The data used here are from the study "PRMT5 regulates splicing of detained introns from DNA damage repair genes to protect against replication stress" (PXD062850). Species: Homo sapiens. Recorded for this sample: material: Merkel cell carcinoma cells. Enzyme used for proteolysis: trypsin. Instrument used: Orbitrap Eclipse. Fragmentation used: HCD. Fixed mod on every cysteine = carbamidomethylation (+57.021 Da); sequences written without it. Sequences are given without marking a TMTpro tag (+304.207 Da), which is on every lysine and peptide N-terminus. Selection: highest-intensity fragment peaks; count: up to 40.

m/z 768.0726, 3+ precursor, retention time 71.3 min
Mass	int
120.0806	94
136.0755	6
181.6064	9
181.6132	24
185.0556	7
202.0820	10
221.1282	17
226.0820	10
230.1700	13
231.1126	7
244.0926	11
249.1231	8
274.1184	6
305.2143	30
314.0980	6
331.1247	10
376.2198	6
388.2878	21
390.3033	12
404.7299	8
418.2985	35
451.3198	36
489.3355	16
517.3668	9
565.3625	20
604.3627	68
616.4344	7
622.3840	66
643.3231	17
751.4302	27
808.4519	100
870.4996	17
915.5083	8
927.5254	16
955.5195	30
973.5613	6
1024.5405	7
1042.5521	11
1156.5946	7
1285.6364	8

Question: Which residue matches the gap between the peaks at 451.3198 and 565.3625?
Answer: That is a gap of 114.0427, so it matches asparagine (N) (residue mass 114.0429).

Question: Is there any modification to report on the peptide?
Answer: The answer is no.

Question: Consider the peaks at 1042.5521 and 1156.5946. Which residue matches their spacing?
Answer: Peak-to-peak difference 114.0425; matches asparagine (N), residue mass 114.0429.

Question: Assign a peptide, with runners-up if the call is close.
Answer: {"IADFGFSNEFTFGNK": "99%"}

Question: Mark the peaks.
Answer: 120.0806 = immonium F, 202.0820 = int(SN), 221.1282 = int(FT-CO), 226.0820 = int(NE-H2O), 231.1126 = int(FT-H2O), 244.0926 = int(NE), 249.1231 = int(FT), 305.2143 = cleaved tag, 331.1247 = int(SNE), 390.3033 = a1, 418.2985 = b1, 451.3198 = y1, 489.3355 = b2, 565.3625 = y2, 604.3627 = b3, 622.3840 = y3, 751.4302 = b4, 808.4519 = b5, 870.4996 = y5, 927.5254 = a6, 955.5195 = b6, 1024.5405 = b7-H2O, 1042.5521 = b7, 1156.5946 = b8, 1285.6364 = b9

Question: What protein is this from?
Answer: Serine/threonine-protein kinase MARK2 (MARK2, Q7KZI7), residues 191 to 205.

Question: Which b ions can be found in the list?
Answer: b1, b2, b3, b4, b5, b6, b7, b8 and b9.

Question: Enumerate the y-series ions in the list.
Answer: y1, y2, y3 and y5.